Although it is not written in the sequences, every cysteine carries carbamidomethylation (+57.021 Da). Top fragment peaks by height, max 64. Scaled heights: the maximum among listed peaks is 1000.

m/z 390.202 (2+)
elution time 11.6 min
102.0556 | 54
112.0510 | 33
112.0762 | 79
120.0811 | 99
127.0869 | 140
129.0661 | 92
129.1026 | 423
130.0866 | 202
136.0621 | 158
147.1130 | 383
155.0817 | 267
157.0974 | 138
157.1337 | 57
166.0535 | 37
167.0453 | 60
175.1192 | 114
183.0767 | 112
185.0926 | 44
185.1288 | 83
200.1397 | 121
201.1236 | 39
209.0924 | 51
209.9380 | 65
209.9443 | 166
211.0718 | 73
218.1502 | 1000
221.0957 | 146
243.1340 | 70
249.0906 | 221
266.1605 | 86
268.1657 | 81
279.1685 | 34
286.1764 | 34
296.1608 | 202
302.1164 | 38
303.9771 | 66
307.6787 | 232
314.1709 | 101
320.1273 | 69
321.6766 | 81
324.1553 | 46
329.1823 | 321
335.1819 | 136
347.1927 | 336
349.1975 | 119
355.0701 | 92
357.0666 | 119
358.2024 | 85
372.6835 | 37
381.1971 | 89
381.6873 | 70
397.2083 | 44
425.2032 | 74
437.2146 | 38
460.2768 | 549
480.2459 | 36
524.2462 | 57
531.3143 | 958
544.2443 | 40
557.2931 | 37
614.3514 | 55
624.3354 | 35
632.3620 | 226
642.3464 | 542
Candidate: M[+15.9949]TALEAK
ID confidence: 99%
Modifications: oxidation on M1
Chemical formula: C32H58N8O12S
Calculated mass: 778.3895 Da
Matched intensity: 66%
Observed mass: 778.389 Da
Annotation: y2 = 218.1502; y5 = 531.3143; y4 = 460.2768; y1-H2O = 129.1026; y1 = 147.1130; y3 = 347.1927; y3-H2O = 329.1823; y6-H2O++ = 307.6787; y6 = 632.3620; b2 = 249.0906; int. ALE-H2O = 296.1608; y1-NH3 = 130.0866; a2 = 221.0957; y2-H2O = 200.1397; int. ALE = 314.1709; p-H2O++ = 381.1971; y5++ = 266.1605; p-CH4SO++ = 358.2024; int. AL = 185.1288; int. TAL-H2O = 268.1657; int. LE = 243.1340; p-NH3++ = 381.6873; b3 = 320.1273; int. AL-CO = 157.1337; y6-H2O = 614.3514; imm E = 102.0556; b2-CH4SO = 185.0926; b5-H2O = 544.2443; y2-NH3 = 201.1236; b3-H2O = 302.1164; int. TAL = 286.1764

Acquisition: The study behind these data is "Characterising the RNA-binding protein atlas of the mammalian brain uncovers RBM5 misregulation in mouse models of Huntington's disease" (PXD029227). Species sampled: Mus musculus. The study develops brain-pCLAP, a UV cross-linking and oligo(dT) pull-down workflow that identifies RNA-binding proteins and their RNA-binding regions in mouse brain. In these runs, one hemisphere of each wild-type mouse brain was UV cross-linked and the other was left un-cross-linked as background control. Four mice were used. Protease: trypsin. Fragmentation | HCD.